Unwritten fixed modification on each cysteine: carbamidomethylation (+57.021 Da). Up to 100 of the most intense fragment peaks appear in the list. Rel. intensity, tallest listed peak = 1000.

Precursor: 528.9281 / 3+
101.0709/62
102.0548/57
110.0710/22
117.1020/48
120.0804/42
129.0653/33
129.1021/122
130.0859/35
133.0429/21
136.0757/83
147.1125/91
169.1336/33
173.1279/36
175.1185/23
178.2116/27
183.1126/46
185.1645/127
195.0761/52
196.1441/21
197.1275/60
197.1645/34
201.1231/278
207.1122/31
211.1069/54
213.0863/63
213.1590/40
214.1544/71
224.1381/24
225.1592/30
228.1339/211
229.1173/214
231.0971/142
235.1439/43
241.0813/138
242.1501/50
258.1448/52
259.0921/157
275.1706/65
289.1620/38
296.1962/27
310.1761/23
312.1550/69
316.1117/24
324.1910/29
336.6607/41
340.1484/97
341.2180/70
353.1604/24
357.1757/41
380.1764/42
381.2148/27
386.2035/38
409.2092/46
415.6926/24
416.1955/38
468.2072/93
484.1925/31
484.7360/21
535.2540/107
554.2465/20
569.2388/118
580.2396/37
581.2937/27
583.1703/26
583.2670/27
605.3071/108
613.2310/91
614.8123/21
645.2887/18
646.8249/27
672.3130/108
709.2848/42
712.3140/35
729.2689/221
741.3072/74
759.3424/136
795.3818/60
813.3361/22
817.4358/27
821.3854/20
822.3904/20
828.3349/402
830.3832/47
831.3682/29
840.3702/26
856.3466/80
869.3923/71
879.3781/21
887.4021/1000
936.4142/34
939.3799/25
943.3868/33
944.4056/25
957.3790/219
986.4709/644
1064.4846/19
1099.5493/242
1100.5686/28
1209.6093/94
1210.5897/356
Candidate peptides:
- EEVQLVGASHMEQK, 0.99
Elemental formula: C66H109N19O24S | Intensity explained: 58% | Bond coverage: 10 of 13 | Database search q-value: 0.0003 | Measured neutral mass: 1583.762 Da | Order not fixed by the main ion series: V3-Q4, M11-E12
Assigned peaks:
101.0709 → immonium Q
102.0548 → a1
110.0710 → immonium H
129.0653 → internal GA
129.1021 → y1-H2O
130.0859 → y1-NH3
147.1125 → y1
185.1645 → internal LV-CO
213.1590 → internal LV
214.1544 → internal QL-CO
228.1339 → internal VQ
231.0971 → a2
241.0813 → b2-H2O
242.1501 → internal QL
258.1448 → y2-NH3
259.0921 → b2
275.1706 → y2
336.6607 → y5²⁺
340.1484 → b3-H2O
341.2180 → internal VQL
357.1757 → internal EVQ
380.1764 → y6²⁺
386.2035 → y3-H2O
415.6926 → y7²⁺
468.2072 → b4-H2O
484.7360 → y9-H2O²⁺
535.2540 → y4
581.2937 → b5-H2O
605.3071 → y11-H2O²⁺
672.3130 → y5
759.3424 → y6
830.3832 → y7
869.3923 → y8-H2O
887.4021 → y8
986.4709 → y9
1099.5493 → y10
1209.6093 → y11-H2O
1210.5897 → y11-NH3
Further peaks fit a co-eluting peptide: VEVCCFDK (2+, m/z 528.73): b2 229.1173, y3 409.2092, y4 569.2388, y5 729.2689, y6 828.3349, y7 957.3790

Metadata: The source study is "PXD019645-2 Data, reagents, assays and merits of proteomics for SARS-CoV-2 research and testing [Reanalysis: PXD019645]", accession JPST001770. Peptides were generated by digestion with trypsin. The measurements were made on Orbitrap Fusion Lumos.